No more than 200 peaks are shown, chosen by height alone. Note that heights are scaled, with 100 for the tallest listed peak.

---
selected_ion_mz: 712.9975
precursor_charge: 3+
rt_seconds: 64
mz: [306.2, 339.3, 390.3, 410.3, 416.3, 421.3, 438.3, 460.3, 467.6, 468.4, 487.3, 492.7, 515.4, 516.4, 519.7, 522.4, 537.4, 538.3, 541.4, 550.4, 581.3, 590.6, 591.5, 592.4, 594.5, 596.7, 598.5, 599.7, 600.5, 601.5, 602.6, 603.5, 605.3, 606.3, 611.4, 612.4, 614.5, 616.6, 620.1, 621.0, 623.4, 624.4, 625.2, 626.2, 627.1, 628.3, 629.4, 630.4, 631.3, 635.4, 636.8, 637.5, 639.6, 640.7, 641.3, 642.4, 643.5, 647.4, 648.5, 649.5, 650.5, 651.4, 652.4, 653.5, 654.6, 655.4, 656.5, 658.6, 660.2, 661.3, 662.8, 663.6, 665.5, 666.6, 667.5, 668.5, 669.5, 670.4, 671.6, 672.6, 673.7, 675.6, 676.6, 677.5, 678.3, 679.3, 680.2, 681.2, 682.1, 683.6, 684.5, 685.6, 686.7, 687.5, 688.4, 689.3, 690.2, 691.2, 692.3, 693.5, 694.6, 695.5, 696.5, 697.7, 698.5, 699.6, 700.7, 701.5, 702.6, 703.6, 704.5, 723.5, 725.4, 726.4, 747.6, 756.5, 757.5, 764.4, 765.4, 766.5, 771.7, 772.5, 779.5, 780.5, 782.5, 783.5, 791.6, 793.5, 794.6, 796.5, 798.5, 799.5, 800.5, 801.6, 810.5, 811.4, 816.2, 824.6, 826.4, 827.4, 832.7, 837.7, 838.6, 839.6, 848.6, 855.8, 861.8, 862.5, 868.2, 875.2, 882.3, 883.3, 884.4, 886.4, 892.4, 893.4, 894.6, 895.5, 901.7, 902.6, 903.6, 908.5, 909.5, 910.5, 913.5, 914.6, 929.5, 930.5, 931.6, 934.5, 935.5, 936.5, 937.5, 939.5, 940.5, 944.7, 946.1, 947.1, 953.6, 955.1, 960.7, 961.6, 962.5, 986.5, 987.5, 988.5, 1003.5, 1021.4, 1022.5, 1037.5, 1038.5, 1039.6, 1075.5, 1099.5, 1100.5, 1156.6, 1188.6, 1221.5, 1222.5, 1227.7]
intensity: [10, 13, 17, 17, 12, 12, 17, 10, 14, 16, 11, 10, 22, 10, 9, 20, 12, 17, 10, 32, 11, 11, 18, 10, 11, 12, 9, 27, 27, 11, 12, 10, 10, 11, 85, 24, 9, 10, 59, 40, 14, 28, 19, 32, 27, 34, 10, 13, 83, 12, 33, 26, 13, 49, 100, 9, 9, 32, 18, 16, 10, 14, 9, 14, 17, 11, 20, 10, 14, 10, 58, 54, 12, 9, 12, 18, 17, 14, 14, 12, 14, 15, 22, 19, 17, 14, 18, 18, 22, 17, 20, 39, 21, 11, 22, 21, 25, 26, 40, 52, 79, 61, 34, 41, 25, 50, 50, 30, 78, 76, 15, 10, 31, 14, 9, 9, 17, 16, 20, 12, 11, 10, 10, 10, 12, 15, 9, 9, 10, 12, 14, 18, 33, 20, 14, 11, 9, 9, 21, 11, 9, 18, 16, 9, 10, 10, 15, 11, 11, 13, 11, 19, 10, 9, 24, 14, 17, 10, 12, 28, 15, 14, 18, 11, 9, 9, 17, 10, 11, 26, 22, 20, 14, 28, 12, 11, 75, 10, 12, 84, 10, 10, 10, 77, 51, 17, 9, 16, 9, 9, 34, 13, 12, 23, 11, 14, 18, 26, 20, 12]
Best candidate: VEPWNVTLVDTGDSSM(+15.99)TGGR
Confidence: high, 90%
Close rivals: none found
Modifications: oxidation on M16 | Elemental formula: C89H141N25O34S | Calculated monoisotopic mass: 2135.9793 Da | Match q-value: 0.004 | Stretches of unproven order: V1-E2, P3-N5, T7-L8, D10-T11, G12-S14, T17-R20
Identified fragments: 390.3 [y4] | 537.4 [y5] | 550.4 [y11²⁺] | 624.4 [y6] | 626.2 [b5] | 628.3 [b11²⁺] | 647.4 [b12-H2O²⁺ or y13-H2O²⁺] | 656.5 [y13²⁺ or b12²⁺] | 725.4 [b6] | 726.4 [b6 M+1] | 756.5 [y15²⁺] | 826.4 [y8 or b7] | 883.3 [y9] | 884.4 [y9 M+1] | 939.5 [b8] | 940.5 [b8 M+1] | 955.1 [y18²⁺] | 1038.5 [b9] | 1039.6 [b9 M+1] | 1099.5 [y11] | 1100.5 [y11 M+1]

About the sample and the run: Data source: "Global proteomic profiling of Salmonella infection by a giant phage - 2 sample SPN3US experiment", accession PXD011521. The digestion used trypsin. Source instrument: LTQ Orbitrap Velos. The fragment scans are low resolution (about ±0.5 m/z).